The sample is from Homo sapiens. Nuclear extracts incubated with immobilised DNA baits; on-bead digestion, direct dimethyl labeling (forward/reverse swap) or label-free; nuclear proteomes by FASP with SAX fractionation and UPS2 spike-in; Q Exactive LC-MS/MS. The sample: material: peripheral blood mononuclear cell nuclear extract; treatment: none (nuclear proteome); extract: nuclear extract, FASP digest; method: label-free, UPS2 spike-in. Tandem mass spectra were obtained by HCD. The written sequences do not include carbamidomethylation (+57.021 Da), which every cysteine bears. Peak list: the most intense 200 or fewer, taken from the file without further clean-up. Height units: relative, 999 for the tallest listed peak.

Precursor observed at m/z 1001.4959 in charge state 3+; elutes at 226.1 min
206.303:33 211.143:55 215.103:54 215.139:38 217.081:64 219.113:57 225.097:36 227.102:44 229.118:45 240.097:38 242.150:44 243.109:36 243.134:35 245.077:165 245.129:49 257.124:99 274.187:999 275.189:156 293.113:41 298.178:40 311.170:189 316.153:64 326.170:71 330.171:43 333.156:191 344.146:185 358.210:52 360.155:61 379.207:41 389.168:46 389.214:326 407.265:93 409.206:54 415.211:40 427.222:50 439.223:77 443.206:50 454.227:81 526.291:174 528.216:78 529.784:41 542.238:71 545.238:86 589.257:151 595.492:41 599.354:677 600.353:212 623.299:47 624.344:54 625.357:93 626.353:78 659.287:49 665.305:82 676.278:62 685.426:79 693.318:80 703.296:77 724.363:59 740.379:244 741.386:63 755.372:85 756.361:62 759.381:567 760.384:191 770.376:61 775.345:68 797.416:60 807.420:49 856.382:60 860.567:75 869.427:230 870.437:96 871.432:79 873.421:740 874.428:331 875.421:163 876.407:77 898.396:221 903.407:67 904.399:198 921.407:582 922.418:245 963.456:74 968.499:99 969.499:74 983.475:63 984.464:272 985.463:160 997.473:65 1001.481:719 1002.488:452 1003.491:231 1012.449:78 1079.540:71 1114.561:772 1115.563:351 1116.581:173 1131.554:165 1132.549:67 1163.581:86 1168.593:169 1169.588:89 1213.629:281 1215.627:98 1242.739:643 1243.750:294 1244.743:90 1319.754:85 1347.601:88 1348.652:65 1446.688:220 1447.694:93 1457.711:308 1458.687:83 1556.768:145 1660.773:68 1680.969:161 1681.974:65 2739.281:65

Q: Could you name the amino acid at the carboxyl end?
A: Arginine, i.e. R.

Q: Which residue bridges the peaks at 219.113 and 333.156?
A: Peak-to-peak difference 114.043; matches asparagine (N), residue mass 114.043.

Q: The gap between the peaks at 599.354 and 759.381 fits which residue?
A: For a gap of 160.027, the match is cysteine (C) with carbamidomethylation, with residue mass 160.031.

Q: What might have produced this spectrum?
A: FANPDFTQPISEVVDEVIQNCPIDVR
Estimated confidence: very strong

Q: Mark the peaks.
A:
ion	m/z
PI internal	211.143
VD internal	215.103
SE internal	217.081
b2	219.113
EV internal	229.118
IQ internal	242.150
QN internal	243.109
DE internal	245.077
y2	274.187
y2 13C	275.189
PIS internal	298.178
SEV internal	316.153
PID internal	326.170
b3	333.156
VDE internal	344.146
PDF internal	360.155
y3	389.214
b5-NH3	528.216
b5	545.238
PDFTQ internal	589.257
y5	599.354
y5 13C	600.353
PISEVV internal	625.357
y6	759.381
y6 13C	760.384
y13-NH3++	770.376
b7-H2O	775.345
y7-NH3	856.382
y7	873.421
y7 13C	874.428
b8-H2O	903.407
b8-NH3	904.399
b8	921.407
b8 13C	922.418
y8-H2O	983.475
y8-NH3	984.464
y8-NH3 13C	985.463
y9	1114.561
y9 13C	1115.563
b10	1131.554
b10 13C	1132.549
y10	1213.629
b12	1347.601
b13	1446.688
b13 13C	1447.694
y12	1457.711
y13	1556.768
b15	1660.773

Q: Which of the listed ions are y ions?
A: y2, y3, y5, y6, y7, y9, y10, y12 and y13.

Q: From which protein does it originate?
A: Actin-related protein 3 (ACTR3, P61158), residues 287 to 312.

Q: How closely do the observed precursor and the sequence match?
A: Computed m/z 1001.4903, giving +5.6 ppm error.